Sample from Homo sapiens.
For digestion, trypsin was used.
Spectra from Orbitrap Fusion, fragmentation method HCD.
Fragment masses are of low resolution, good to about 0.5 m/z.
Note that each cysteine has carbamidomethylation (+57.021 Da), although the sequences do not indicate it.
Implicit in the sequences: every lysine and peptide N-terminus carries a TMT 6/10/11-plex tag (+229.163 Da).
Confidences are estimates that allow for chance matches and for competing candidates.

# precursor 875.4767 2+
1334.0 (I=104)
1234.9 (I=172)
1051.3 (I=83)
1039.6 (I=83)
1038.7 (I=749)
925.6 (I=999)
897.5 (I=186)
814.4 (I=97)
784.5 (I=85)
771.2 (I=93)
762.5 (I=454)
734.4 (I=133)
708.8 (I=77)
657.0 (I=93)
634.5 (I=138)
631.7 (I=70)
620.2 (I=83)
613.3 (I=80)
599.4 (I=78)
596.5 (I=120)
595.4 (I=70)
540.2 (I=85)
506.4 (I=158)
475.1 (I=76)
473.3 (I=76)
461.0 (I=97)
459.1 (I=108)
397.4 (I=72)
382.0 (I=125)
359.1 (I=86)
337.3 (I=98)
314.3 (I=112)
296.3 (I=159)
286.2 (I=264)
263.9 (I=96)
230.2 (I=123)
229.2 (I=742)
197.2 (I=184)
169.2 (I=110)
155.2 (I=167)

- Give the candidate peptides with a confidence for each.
  EFQQYLPVVMGPL
Est. probability: 0.99

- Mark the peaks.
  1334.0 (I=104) b9
1234.9 (I=172) b8
1051.3 (I=83) n/a
1039.6 (I=83) b6 13C
1038.7 (I=749) b6
925.6 (I=999) b5
897.5 (I=186) n/a
814.4 (I=97) n/a
784.5 (I=85) n/a
771.2 (I=93) n/a
762.5 (I=454) b4
734.4 (I=133) n/a
708.8 (I=77) n/a
657.0 (I=93) n/a
634.5 (I=138) b3
631.7 (I=70) n/a
620.2 (I=83) n/a
613.3 (I=80) n/a
599.4 (I=78) n/a
596.5 (I=120) n/a
595.4 (I=70) n/a
540.2 (I=85) n/a
506.4 (I=158) b2
475.1 (I=76) n/a
473.3 (I=76) n/a
461.0 (I=97) n/a
459.1 (I=108) n/a
397.4 (I=72) n/a
382.0 (I=125) n/a
359.1 (I=86) n/a
337.3 (I=98) n/a
314.3 (I=112) n/a
296.3 (I=159) n/a
286.2 (I=264) y3
263.9 (I=96) n/a
230.2 (I=123) n/a
229.2 (I=742) y2
197.2 (I=184) n/a
169.2 (I=110) n/a
155.2 (I=167) n/a